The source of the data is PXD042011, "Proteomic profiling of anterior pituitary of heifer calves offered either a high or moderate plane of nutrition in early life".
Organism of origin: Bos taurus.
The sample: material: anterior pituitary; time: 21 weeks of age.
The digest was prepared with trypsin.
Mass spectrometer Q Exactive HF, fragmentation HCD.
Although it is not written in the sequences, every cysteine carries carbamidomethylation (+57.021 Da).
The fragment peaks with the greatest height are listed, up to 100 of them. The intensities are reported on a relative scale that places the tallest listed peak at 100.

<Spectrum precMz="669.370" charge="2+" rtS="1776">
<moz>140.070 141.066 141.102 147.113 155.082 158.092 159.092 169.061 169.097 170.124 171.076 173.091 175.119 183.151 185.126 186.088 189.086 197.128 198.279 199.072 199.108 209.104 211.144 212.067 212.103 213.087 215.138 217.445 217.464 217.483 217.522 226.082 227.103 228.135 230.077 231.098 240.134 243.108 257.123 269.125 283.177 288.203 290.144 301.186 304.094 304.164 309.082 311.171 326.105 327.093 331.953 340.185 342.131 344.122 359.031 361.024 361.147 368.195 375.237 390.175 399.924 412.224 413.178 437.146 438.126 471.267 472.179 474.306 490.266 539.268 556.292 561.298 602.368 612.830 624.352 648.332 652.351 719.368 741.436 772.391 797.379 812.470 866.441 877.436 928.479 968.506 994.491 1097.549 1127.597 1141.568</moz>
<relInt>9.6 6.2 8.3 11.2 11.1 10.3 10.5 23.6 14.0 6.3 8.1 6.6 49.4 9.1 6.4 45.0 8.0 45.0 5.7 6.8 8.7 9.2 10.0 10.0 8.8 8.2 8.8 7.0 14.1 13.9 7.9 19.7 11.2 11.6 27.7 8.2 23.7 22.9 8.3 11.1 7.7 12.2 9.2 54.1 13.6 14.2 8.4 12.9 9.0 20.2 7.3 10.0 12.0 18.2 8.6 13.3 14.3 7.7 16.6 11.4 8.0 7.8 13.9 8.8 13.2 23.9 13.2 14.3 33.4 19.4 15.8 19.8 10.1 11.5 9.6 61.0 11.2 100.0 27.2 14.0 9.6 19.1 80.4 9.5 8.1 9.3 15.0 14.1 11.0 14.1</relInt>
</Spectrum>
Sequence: LPEWAAAKPAQR
Conf.: highly likely, 90%
Next best: none
Modified residues: none
Elemental formula: C61H96N18O16
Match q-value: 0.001
Protein match: Aldehyde dehydrogenase (ALDH3A2, A0A3Q1LV44)
Position in protein: 75-86
Organism: Bos taurus
Neutral mass: 1336.725 Da
Order not shown by the fragments: A6-K8, P9-Q11
Annotated peaks:
* 158.092 = y1-NH3
* 159.092 = immonium W
* 175.119 = y1
* 183.151 = a2
* 211.144 = b2
* 340.185 = b3
* 471.267 = y4
* 612.830 = y11^2
* 741.436 = y7
* 812.470 = y8
* 1127.597 = y10